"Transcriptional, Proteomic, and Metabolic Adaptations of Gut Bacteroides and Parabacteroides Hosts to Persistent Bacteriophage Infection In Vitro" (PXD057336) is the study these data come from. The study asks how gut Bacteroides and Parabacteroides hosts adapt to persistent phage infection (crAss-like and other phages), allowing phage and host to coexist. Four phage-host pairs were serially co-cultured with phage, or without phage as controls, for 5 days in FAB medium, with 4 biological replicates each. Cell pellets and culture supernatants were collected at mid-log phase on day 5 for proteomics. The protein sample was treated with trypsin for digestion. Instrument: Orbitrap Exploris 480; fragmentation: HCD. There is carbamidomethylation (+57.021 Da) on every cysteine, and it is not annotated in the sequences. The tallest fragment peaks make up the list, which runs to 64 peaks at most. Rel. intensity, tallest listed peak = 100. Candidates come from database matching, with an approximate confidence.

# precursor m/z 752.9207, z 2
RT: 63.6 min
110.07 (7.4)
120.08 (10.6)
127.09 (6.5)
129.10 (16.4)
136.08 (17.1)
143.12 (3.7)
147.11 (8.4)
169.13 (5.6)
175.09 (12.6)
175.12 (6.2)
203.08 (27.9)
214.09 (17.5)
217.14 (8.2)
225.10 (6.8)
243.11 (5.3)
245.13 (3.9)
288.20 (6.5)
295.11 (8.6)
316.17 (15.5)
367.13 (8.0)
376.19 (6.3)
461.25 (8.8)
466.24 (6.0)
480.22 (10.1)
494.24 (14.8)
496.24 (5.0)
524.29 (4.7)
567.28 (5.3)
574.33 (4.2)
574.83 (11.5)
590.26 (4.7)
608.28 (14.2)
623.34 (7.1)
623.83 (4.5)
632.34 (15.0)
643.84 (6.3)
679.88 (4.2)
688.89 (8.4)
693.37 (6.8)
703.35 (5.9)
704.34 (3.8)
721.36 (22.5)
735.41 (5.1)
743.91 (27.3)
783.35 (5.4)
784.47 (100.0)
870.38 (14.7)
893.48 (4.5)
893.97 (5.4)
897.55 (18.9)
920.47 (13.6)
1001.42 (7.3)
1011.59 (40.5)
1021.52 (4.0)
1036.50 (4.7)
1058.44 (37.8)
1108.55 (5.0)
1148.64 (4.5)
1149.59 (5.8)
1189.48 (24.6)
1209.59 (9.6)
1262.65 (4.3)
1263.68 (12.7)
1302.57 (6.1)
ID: GAIDHNIPLITNAR (prob. 0.90)
Formula: C65H109N21O20 | Calculated monoisotopic mass: 1503.8158 Da | Precursor error: +7.4 ppm | Matched intensity: 50% | Backbone bonds with an ion: 9 of 13
Identified fragments: 110.07: immonium H, 175.12: y1, 367.13: internal DHN, 461.25: y4, 466.24: a5, 480.22: internal IDHN, 494.24: b5, 574.33: y5, 574.83: y10^2+, 590.26: b6-H2O, 608.28: b6, 623.34: y11-H2O^2+, 623.83: y11-NH3^2+, 632.34: y11^2+, 679.88: y12-H2O^2+, 688.89: y12^2+, 693.37: a7, 703.35: b7-H2O, 721.36: b7, 743.91: precursor-H2O^2+, 784.47: y7, 897.55: y8, 1011.59: y9, 1148.64: y10, 1263.68: y11
Looks chimeric with: AMIMGMSSEAGYEK/2 at m/z 752.83, with 147.11: y1, 203.08: b2, 316.17: b3, 496.24: y4, 567.28: y5, 783.35: y7, 870.38: y8, 1001.42: y9, 1058.44: y10, 1189.48: y11, 1302.57: y12